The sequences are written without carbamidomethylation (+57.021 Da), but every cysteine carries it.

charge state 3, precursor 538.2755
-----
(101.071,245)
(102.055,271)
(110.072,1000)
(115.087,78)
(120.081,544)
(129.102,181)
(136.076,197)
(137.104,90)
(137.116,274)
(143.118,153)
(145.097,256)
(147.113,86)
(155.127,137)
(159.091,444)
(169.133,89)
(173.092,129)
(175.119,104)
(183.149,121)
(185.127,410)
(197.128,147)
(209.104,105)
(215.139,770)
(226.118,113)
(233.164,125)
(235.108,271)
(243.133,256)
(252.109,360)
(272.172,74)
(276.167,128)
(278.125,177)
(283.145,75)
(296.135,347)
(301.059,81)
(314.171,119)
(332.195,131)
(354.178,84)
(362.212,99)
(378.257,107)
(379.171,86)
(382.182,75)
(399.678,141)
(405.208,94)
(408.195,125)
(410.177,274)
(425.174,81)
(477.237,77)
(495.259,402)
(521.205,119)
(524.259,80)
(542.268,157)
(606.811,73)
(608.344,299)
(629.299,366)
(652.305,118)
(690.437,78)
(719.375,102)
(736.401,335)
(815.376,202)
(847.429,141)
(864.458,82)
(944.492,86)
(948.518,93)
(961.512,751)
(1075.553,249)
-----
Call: LESAHNPQQIYFR[+10.0083]
Confidence in the match: confident, 99%
Also possible: none found
Molecular formula: C66[13C]6H107N17[15N]4O21
Calculated mass: 1611.8033 Da
Precursor error: +0.8 ppm
Intensity explained: 61%
Bonds covered: 10 of 12
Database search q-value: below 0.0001
Protein's organism: Homo sapiens
Neutral mass: 1611.805 Da
Fragment assignments:
-----
(101.071,245) immonium Q
(102.055,271) immonium E
(110.072,1000) immonium H
(115.087,78) n/a
(120.081,544) immonium F
(129.102,181) n/a
(136.076,197) immonium Y
(137.104,90) n/a
(137.116,274) n/a
(143.118,153) n/a
(145.097,256) n/a
(147.113,86) n/a
(155.127,137) n/a
(159.091,444) n/a
(169.133,89) n/a
(173.092,129) n/a
(175.119,104) n/a
(183.149,121) n/a
(185.127,410) y1
(197.128,147) n/a
(209.104,105) internal AH
(215.139,770) a2
(226.118,113) internal PQ
(233.164,125) n/a
(235.108,271) n/a
(243.133,256) b2
(252.109,360) internal HN
(272.172,74) n/a
(276.167,128) n/a
(278.125,177) internal SAH-H2O
(283.145,75) n/a
(296.135,347) internal SAH
(301.059,81) n/a
(314.171,119) n/a
(332.195,131) y2
(354.178,84) internal PQQ
(362.212,99) n/a
(378.257,107) n/a
(379.171,86) n/a
(382.182,75) n/a
(399.678,141) n/a
(405.208,94) n/a
(408.195,125) n/a
(410.177,274) internal SAHN
(425.174,81) n/a
(477.237,77) n/a
(495.259,402) y3
(521.205,119) n/a
(524.259,80) n/a
(542.268,157) n/a
(606.811,73) y9²⁺
(608.344,299) y4
(629.299,366) n/a
(652.305,118) b6
(690.437,78) n/a
(719.375,102) y5-NH3
(736.401,335) y5
(815.376,202) n/a
(847.429,141) y6-NH3
(864.458,82) y6
(944.492,86) y7-NH3
(948.518,93) n/a
(961.512,751) y7
(1075.553,249) y8
-----

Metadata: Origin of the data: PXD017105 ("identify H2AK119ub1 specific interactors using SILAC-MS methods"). The sample was sourced from Homo sapiens. The sample: strain: HEK293T; material: nuclear extract pull-down; extract: mononucleosome pull-down, in-gel digest; bait: H2AK119ub1 mononucleosome and unmodified H2A mononucleosome mixed. The proteins underwent trypsin digestion. Run on Q Exactive, fragmented with HCD.